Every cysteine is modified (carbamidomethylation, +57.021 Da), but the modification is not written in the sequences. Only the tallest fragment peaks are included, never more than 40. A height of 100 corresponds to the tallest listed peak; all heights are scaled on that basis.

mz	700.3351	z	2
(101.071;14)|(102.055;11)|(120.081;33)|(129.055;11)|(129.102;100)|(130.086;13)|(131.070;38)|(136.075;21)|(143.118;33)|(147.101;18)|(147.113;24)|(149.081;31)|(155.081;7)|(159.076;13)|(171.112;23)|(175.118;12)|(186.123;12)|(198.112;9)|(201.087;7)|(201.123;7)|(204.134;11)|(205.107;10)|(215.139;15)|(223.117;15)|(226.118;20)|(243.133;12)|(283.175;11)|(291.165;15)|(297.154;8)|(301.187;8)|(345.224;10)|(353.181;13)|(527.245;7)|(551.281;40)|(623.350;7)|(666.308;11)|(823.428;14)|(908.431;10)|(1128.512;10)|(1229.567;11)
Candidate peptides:
1. AVTGYK(+114.03)DPYSGK, 0.90
Modifications: glutarylation on K6 | Formula: C63H94N14O22 | Calculated mass: 1398.6667 Da | Share of listed intensity explained: 49% | Source protein: Plectin (Plec, Q9QXS1) | Location: 4154-4165 | Organism: Mus musculus | Neutral mass: 1398.656 Da
Ions assigned: y1-H2O = 129.102, y1-NH3 = 130.086, imm. Y = 136.075, a2 = 143.118, y1 = 147.113, b2 = 171.112, y2-H2O = 186.123, y2 = 204.134, y3 = 291.165, y8-H2O^2 = 527.245, y5 = 551.281, y6 = 666.308, y7 = 908.431, y9 = 1128.512, y10 = 1229.567

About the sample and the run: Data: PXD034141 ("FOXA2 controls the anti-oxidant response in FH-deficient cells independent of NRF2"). Source species: Mus musculus. Protein cleavage by trypsin. Run on Q Exactive HF, fragmented with HCD.